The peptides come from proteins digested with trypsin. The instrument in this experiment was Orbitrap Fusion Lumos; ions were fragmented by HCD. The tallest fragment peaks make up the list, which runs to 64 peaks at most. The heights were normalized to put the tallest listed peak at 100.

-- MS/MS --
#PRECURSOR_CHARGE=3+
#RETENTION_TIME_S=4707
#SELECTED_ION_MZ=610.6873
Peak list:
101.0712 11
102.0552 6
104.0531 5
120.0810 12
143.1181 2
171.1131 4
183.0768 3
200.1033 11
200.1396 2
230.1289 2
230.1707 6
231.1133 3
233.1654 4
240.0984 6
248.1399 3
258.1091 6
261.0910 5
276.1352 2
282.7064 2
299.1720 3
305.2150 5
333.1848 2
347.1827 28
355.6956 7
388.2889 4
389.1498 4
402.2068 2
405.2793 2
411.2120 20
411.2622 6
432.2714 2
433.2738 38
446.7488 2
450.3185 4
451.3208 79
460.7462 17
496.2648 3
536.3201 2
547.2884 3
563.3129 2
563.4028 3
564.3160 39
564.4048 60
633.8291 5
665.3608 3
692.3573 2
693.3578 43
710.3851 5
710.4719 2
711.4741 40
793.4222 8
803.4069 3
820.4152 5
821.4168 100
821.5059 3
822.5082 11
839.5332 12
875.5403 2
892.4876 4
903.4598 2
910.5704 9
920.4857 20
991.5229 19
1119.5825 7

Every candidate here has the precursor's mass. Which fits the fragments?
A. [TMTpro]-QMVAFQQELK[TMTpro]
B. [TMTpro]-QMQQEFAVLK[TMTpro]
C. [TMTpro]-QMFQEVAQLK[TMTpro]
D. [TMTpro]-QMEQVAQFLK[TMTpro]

D
The counts of b and y ions that match are 7 for A, 6 for B, 5 for C and 13 for D.

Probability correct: 0.99
Matched peaks: {"y(1)": 451.32, "y(2)": 564.40, "y(2)^2": 282.71, "y(3)": 711.47, "y(4)": 839.53, "y(5)": 910.57, "b(1)": 433.27, "b(2)": 564.32, "b(3)": 693.36, "b(4)": 821.42, "b(5)": 920.49, "b(6)": 991.52, "b(7)": 1119.58, "y(4)-17": 822.51, "b(2)-17": 547.29, "b(4)-18": 803.41, "b(5)-17": 903.46, "a(1)": 405.28, "a(2)": 536.32, "a(3)": 665.36, "a(4)": 793.42, "a(5)": 892.49, "VA-28 internal": 143.12, "VA internal": 171.11, "AQ internal": 200.10, "EQ-18 internal": 240.10, "QF-28 internal": 248.14, "EQ internal": 258.11, "ME internal": 261.09, "QF internal": 276.14, "QVA internal": 299.17, "MEQ internal": 389.15, "Q immonium": 101.07, "E immonium": 102.06, "M immonium": 104.05, "F immonium": 120.08, "intact tag": 305.22}